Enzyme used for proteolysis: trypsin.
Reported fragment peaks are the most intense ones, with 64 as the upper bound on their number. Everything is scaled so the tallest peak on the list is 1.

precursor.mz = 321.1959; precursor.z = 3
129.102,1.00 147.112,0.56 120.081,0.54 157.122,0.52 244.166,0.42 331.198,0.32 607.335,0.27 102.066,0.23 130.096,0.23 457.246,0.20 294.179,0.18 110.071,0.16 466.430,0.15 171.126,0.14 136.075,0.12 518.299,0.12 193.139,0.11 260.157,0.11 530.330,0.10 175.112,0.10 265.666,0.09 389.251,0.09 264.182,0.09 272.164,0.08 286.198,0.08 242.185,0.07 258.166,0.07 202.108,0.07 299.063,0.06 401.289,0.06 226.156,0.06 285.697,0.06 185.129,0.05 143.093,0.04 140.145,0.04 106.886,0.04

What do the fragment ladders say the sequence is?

Since the precursor at m/z 321.1959 has charge 3+, its neutral mass is 960.566 Da.

y ions, from the C-terminus, starting at water plus a proton (19.018):
y1 147.112: +128.094 = K
y2 244.166: +97.054 = P
y3 331.198: +87.032 = S
Last y ion to whole peptide (MH+): 630.38 = residues left unassigned

b-ion series, N-terminus onward, starting at 1.007 (a proton):
b2 242.185: +241.178 = tentatively K + L/I, order unknown
b3 389.251: +147.066 = F
b4 518.299: +129.048 = E

The complement of y 331.198 lies 113.08 from b 518.299: L/I

These steps get as far as [241.178]FELSPK, leaving the gaps open. Read L as L or I.

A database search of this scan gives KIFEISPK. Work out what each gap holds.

KI weighs 241.179, for the gap of 241.178.
Its calculated mass is 960.564 Da, and the precursor gives 960.566.

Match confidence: 0.99
Fragment matches:
| m/z | ion |
|---|---|
| 147.112 | y1 |
| 244.166 | y2 |
| 331.198 | y3 |
| 242.185 | b2 |
| 389.251 | b3 |
| 518.299 | b4 |
| 129.102 | y1-H2O |
| 226.156 | y2-H2O |
| 120.081 | Imm-F |